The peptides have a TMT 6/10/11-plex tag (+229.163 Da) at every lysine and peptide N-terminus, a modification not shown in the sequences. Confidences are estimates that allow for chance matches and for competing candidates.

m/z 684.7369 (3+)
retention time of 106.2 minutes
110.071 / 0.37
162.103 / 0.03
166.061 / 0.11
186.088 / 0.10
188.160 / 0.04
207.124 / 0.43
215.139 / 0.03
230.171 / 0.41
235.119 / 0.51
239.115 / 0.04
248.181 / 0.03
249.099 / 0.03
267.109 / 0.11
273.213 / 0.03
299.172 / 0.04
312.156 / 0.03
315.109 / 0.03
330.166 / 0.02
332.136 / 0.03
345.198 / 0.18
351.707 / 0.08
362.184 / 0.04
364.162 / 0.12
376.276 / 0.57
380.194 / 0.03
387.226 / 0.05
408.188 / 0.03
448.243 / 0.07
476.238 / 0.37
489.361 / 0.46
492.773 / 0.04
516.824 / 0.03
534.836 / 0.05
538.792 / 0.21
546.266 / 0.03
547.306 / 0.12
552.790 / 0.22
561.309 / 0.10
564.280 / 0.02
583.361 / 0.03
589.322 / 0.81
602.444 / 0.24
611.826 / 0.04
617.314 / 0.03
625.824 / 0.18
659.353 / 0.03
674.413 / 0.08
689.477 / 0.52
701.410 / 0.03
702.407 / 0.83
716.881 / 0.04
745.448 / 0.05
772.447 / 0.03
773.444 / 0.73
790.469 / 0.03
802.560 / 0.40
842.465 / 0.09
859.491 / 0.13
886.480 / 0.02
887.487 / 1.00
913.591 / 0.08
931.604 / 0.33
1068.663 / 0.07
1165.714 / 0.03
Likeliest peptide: DMLLANPHELSLLK
Certainty: 0.99
PTMs: only the fixed ones; Monoisotopic mass: 2051.1855 Da; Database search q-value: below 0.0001; Source protein: Protein DDI1 homolog 2 (DDI2, Q5TDH0); Location: 140-153; Organism: Homo sapiens; Neutral mass: 2051.189 Da
Matched peaks: [(887.487, "b6"), (702.407, "b4"), (589.322, "b3"), (773.444, "b5"), (376.276, "y1"), (689.477, "y4"), (235.119, "int(PH)"), (489.361, "y2"), (207.124, "int(PH-CO)"), (230.171, "intact tag"), (802.560, "y5"), (110.071, "imm. H"), (476.238, "b2"), (931.604, "y6"), (602.444, "y3"), (552.790, "b8-NH3^2"), (345.198, "b1"), (625.824, "b9^2"), (859.491, "a6"), (364.162, "int(PHE)"), (267.109, "int(HE)"), (186.088, "int(AN)"), (561.309, "b8^2"), (674.413, "a4"), (913.591, "y6-H2O"), (448.243, "a2"), (1068.663, "y7"), (534.836, "y7^2"), (745.448, "a5"), (716.881, "b11-H2O^2"), (362.184, "int(HEL-H2O)"), (239.115, "int(HE-CO)"), (299.172, "int(LAN)"), (1165.714, "y8"), (583.361, "y8^2"), (312.156, "int(ELS-H2O)"), (617.314, "b9-NH3^2"), (380.194, "int(HEL)"), (249.099, "int(HE-H2O)"), (564.280, "int(PHELS)"), (330.166, "int(ELS)")]

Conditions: The analysed material came from Homo sapiens. Conditions of this sample: strain: HUDEP2; material: cells; mixed conditions: wild type and HBB knockout. Digestion protease: trypsin. Setup: LTQ Orbitrap, HCD.